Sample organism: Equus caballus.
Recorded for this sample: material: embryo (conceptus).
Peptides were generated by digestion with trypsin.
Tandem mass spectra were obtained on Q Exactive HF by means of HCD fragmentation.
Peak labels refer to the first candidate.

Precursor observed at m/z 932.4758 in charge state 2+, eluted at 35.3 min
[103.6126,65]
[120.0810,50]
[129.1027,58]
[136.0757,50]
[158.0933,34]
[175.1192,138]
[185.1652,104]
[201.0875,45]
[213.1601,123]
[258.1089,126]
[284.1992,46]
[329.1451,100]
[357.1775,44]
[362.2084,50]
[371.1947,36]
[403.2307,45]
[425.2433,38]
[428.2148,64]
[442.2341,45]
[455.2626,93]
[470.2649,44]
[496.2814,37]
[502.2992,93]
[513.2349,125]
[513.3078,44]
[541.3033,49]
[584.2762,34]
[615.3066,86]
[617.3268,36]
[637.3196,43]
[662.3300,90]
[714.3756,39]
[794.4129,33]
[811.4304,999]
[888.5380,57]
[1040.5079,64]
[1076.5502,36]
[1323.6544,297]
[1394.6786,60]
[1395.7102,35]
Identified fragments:
m/z 175.1192: y1
m/z 403.2307: y3
m/z 502.2992: y4
m/z 617.3268: y5
m/z 714.3756: y6
m/z 811.4304: y7
m/z 1040.5079: y9
m/z 1323.6544: y12
m/z 662.3300: y12^2
m/z 1394.6786: y13
m/z 213.1601: b2
m/z 284.1992: b3
m/z 470.2649: b5
m/z 541.3033: b6
m/z 158.0933: y1-NH3
m/z 794.4129: y7-NH3
m/z 185.1652: a2
m/z 513.3078: a6
m/z 201.0875: EA internal
m/z 258.1089: AGE internal
m/z 329.1451: VND internal
m/z 371.1947: LAGE internal
m/z 425.2433: PDVL internal
m/z 513.2349: PSVND internal
m/z 637.3196: PPDVLD internal
ID: VLAGEAPSVNDPPDVLDR
ID confidence: secure
Other possibilities: -
Modifications: none
Theoretical neutral mass: 1862.9374 Da
Mass error: -0.2 ppm
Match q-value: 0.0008
From protein: Interleukin enhancer binding factor 3 (ILF3, F6QJC7)
Neutral mass: 1862.937 Da
Order not shown by the fragments: V1-L2, G4-E5, P7-V9, N10-D11, L16-D17